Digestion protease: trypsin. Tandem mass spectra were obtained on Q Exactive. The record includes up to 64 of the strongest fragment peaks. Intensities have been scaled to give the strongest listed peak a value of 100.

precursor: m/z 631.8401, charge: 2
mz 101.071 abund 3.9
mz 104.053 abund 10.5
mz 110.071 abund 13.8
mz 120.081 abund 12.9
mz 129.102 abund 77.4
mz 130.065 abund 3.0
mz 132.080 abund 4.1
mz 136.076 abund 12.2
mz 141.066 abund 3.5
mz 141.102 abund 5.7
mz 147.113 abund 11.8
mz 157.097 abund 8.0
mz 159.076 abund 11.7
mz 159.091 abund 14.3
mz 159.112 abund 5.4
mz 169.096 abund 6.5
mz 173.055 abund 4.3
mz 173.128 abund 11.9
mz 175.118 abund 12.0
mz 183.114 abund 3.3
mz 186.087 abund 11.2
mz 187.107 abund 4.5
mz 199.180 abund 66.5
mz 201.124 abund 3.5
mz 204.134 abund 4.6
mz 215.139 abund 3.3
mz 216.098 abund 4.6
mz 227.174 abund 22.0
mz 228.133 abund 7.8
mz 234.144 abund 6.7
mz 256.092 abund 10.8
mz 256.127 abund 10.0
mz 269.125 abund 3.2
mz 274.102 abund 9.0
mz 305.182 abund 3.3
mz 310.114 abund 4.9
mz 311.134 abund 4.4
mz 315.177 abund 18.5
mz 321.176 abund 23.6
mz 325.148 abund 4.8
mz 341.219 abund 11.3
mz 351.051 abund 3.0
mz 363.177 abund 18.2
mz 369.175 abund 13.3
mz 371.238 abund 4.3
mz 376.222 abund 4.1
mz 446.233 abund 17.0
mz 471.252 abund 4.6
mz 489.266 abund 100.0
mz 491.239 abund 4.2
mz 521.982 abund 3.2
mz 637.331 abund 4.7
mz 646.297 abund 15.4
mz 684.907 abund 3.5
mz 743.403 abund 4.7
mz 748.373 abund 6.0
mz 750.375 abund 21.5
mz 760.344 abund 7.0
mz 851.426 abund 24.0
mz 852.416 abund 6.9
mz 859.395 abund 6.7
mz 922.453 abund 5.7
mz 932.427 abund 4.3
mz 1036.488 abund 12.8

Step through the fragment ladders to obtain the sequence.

The neutral mass calculated from the precursor m/z 631.8401 and charge 2+ is 1261.666 Da.

y ions read from the C-terminal end; the starting point is water plus a proton (19.018):
y1 147.113: +128.095 = K
y2 234.144: +87.031 = S
y3 321.176: +87.032 = S
y5 489.266: +168.090 = possibly A + P (order not shown)
y ion 750.375: +261.109 = possibly F + N (order not shown)
y ion 851.426: +101.051 = T
y ion 922.453: +71.027 = A
y ion 1036.488: +114.035 = N
Difference between MH+ and the last y ion: 226.18 = possibly L/I + L/I

Take a proton (1.007) as the start and read the b series from the N-terminus:
b2 227.174: +226.167 = possibly L/I + L/I
b3 341.219: +114.045 = N

Sequence with mass gaps: <gap 226.167>NAT<gap 261.109><gap 168.090>SSK.

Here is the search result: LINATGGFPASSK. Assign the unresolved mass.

The gap of 226.167 is LI, calculated 226.168.
The gap of 261.109 is GGF, calculated 261.111.
The gap of 168.090 is PA, calculated 168.090.
The peptide's calculated mass is 1261.667 Da.

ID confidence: secure
Annotation:
- y5, 489.27
- y1-18, 129.10
- a2, 199.18
- y9, 851.43
- y3, 321.18
- b2, 227.17
- y8, 750.38
- immonium F, 120.08
- y11, 1036.49
- y1, 147.11
- int. TG, 159.08
- b3, 341.22
- int. NA, 186.09
- int. PAS, 256.13
- int. IN, 228.13
- y2, 234.14
- int. PA, 169.10
- int. PA-28, 141.10
- y10, 922.45
- int. TGG, 216.10
- y5-18, 471.25
- int. TG-18, 141.07